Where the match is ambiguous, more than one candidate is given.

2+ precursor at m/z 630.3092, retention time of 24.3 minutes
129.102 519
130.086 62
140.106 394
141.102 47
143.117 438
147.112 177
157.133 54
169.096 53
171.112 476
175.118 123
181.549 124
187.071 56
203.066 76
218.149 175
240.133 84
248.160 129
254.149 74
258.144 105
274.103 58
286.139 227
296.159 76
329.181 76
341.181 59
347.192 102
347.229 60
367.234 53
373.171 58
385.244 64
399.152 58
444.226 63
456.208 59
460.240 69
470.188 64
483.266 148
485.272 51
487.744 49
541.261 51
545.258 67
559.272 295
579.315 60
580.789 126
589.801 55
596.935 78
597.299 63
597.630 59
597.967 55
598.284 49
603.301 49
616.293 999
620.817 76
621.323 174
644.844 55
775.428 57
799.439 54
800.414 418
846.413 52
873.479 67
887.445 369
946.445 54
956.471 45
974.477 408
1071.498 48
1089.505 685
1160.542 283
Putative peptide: VADSSK[Propionyl]GPDEAK
Match probability: 0.90
Other contenders: n/a
Elemental formula: C52H86N14O22
Theoretical neutral mass: 1258.6041 Da
Explained intensity: 69%
Species: Homo sapiens
Residues whose order the peaks leave open: P8-D9
Assignments:
147.112 → y1
218.149 → y2
347.192 → y3
559.272 → y5
616.293 → y6
800.414 → y7
887.445 → y8
444.226 → y8++
974.477 → y9
487.744 → y9++
1089.505 → y10
545.258 → y10++
1160.542 → y11
171.112 → b2
286.139 → b3
373.171 → b4
129.102 → y1-H2O
130.086 → y1-NH3
329.181 → y3-H2O
541.261 → y5-H2O
598.284 → y6-H2O
956.471 → y9-H2O
1071.498 → y10-H2O
143.117 → a2
258.144 → a3
187.071 → internal-AD
203.066 → internal-DS
274.103 → internal-ADS
399.152 → internal-GPDE

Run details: Species listed for the study: Escherichia coli and Homo sapiens. Experimental condition: strain: A549; material: cells; treatment: 4% formaldehyde fixation; dose: 1 mM labeling reagent; time: 30 min labeling; medium: Ham's F-12K with 10% FBS. The enzyme used for digestion was trypsin. Fragmentation was carried out by HCD, with Orbitrap Eclipse as the instrument.